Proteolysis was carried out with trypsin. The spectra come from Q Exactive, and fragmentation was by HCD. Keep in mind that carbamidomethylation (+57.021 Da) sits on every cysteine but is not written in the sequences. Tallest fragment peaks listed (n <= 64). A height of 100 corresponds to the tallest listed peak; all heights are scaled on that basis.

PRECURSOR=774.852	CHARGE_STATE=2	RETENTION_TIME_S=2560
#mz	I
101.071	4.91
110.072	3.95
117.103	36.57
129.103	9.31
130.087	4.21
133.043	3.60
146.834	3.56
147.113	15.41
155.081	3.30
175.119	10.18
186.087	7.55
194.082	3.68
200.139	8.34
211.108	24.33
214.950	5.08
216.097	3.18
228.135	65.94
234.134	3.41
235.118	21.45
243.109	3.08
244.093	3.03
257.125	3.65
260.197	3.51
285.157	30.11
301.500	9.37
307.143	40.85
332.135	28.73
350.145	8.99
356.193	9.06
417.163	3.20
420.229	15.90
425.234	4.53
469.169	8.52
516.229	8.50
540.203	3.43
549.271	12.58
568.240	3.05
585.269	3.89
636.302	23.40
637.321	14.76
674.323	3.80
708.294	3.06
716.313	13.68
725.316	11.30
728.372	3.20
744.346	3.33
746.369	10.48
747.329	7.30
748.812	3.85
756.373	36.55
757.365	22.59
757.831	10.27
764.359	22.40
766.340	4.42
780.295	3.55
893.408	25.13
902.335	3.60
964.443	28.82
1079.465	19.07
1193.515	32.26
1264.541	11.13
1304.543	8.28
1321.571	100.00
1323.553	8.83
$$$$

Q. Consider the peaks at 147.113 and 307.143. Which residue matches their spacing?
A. The step is 160.030; cysteine (C) with carbamidomethylation has residue mass 160.031 and matches it.

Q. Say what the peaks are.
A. 147.113 y1, 307.143 y2, 420.229 y3, 549.271 y4, 636.302 y5, 764.359 y6, 893.408 y7, 964.443 y8, 1079.465 y9, 1193.515 y10, 1264.541 y11, 1321.571 y12, 725.316 y13^2+, 228.135 b2, 285.157 b3, 356.193 b4, 585.269 b6, 129.103 y1-H2O, 130.087 y1-NH3, 747.329 y6-NH3, 1304.543 y12-NH3, 716.313 y13-H2O^2+, 211.108 b2-NH3, 568.240 b6-NH3, 200.139 a2, 766.340 precursor-NH3^2+, 186.087 QG internal, 216.097 QS internal, 243.109 GAN internal, 257.125 QGA internal, 101.071 imm. Q, 133.043 imm. C(cam)

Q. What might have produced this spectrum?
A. VQGANDAEQSEICK, 0.99